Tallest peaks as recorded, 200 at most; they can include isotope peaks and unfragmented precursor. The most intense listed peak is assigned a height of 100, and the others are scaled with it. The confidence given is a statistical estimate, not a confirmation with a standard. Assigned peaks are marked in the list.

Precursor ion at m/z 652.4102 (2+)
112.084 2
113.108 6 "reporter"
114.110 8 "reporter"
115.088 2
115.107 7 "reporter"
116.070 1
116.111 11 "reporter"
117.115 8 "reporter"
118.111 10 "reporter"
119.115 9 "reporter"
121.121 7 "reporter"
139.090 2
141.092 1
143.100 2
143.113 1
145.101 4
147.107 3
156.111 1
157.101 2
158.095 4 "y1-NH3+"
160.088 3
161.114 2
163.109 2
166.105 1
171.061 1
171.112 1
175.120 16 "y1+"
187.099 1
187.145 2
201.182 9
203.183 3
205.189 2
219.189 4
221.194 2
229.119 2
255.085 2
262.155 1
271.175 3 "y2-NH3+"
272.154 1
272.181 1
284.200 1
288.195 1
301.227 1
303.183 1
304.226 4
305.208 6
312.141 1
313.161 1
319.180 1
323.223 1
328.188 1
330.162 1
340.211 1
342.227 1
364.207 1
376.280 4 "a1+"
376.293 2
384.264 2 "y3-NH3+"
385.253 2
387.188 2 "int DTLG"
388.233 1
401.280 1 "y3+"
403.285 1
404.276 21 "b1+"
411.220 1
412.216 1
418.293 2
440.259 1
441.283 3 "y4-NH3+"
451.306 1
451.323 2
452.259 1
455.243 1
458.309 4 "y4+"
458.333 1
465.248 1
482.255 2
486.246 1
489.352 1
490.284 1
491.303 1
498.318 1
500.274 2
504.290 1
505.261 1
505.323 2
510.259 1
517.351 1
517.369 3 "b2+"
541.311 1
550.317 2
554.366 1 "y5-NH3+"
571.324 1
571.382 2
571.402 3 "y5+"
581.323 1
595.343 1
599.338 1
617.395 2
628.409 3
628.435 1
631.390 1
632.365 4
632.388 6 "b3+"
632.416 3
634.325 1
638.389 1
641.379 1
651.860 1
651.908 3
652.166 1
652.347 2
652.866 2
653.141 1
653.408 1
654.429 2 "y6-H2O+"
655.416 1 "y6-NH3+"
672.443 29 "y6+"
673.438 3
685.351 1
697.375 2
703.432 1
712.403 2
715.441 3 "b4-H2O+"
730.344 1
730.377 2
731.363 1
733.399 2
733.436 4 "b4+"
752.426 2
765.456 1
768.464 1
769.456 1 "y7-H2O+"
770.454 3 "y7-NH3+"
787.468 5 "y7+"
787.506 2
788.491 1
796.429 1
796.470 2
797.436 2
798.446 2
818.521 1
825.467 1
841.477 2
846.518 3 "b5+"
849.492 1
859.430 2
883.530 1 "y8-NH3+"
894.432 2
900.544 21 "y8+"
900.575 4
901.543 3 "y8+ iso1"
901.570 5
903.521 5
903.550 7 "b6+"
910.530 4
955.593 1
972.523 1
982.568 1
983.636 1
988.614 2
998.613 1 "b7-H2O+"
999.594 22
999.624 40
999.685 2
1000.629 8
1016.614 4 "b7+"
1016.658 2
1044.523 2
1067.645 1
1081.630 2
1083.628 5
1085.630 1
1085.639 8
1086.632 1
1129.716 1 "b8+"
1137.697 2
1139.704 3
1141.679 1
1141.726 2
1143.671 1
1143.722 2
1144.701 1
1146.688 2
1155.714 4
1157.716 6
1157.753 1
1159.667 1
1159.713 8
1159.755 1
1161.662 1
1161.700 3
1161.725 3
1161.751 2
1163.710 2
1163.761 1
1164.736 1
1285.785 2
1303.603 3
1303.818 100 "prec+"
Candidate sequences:
1. [iTRAQ8plex]-VLDTLGLLR, almost certain, 99%
Elemental formula: C52[13C]7H106N15[15N]O16
Theoretical neutral mass: 1302.8178 Da
Intensity explained: 47%
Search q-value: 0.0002
Source protein: Solute carrier family 4 (anion exchanger), member 1, adaptor protein (Slc4a1ap, E9PX68)
Residues: 383-391
Organism: Mus musculus
Precursor neutral mass: 1302.806 Da
Order not fixed by the main ion series: none

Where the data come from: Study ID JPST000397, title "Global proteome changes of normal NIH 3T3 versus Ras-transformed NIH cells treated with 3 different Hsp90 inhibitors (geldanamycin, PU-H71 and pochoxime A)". The sample analysed here came from Mus musculus. Experimental condition: material: cultured fibroblast cells; time: 24 h treatment; medium: DMEM with 10% fetal bovine serum; mixed in run: normal NIH-3T3 and Ras-transformed NIH-3T3 cells treated with vehicle (DMSO), geldanamycin, PU-H71 or pochoxime A. Enzyme used for proteolysis: trypsin. Instrument | TripleTOF 5600.